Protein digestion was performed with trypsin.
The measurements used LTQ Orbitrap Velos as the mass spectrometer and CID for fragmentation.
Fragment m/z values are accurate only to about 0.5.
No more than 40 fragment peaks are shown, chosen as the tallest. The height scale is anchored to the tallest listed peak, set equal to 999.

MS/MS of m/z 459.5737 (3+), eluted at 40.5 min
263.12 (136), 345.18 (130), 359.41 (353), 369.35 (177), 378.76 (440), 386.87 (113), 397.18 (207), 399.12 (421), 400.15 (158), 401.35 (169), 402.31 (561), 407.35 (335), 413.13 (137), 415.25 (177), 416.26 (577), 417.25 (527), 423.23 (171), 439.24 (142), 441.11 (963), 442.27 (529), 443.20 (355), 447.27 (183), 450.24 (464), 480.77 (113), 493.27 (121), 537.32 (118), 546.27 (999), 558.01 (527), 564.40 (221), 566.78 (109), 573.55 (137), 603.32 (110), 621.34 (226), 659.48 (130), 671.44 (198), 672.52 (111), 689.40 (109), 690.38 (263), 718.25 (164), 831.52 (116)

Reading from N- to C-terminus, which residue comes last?
Arginine (R).

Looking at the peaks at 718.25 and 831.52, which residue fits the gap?
Here the gap is 113.27, a match for leucine or isoleucine (L/I) with its residue mass of 113.08.

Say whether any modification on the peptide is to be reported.
No, none to report.

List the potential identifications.
VYETAGPIEIER
Confidence: very high, 99%
Runners-up: nothing close

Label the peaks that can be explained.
{"y4": 546.27, "b8²⁺": 416.26, "y3": 417.25, "y10²⁺": 558.01, "y6²⁺": 378.76, "y7²⁺": 407.35, "b6": 621.34, "b5": 564.40, "b7": 718.25, "b2": 263.12, "y5": 659.48, "b4 or y9²⁺": 493.27, "b10²⁺": 537.32, "b8": 831.52, "b9²⁺": 480.77, "b6-H2O": 603.32}

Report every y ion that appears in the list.
y3, y4, y5, y6, y7 and y10.